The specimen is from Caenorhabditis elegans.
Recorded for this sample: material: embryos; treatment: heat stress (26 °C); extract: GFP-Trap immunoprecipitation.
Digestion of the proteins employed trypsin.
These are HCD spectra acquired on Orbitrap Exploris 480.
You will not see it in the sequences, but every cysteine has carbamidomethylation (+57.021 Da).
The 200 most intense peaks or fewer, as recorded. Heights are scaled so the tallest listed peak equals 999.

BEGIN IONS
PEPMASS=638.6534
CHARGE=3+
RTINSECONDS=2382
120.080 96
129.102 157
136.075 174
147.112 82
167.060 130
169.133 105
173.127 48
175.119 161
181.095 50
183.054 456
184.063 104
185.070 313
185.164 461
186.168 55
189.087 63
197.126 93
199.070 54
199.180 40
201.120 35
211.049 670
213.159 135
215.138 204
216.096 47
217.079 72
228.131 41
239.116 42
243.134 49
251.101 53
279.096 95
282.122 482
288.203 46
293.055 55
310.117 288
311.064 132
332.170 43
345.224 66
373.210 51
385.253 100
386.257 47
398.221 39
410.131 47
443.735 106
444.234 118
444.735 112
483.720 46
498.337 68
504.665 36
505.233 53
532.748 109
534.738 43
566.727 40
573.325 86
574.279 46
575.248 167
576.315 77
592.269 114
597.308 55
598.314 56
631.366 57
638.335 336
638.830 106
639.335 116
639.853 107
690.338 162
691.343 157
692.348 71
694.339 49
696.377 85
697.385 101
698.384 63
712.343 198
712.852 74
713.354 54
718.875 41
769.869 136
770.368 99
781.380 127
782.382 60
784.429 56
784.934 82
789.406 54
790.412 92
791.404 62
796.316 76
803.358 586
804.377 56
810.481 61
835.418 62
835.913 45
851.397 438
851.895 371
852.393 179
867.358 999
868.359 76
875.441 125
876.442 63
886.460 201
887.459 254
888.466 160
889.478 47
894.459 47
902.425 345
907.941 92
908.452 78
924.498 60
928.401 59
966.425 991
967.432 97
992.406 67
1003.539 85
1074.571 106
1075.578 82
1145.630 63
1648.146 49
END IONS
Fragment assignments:
mz,ion
136.08,imm Y
175.12,y1
185.16,a2
186.17,a2 iso1
213.16,b2
288.20,y2
631.37,y5
769.87,y13^2+
770.37,y13^2+ iso1
851.40,y14^2+
851.90,y14^2+ iso1
852.39,y14^2+ iso2
875.44,y7
876.44,y7 iso1
907.94,y15^2+
1003.54,y8
1074.57,y9
1075.58,y9 iso1
Potential peptides:
1) VLYDYDAAKEDELTLR	0.99
Modified residues: none; Molecular formula: C85H132N20O30; Mass error: -1.8 ppm; Bond coverage: 9 of 15; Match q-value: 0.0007; Protein: SH3 domain-containing protein (abi-1, Q10929); Protein positions: 419-434; Taxon: Caenorhabditis elegans; Observed mass: 1912.938 Da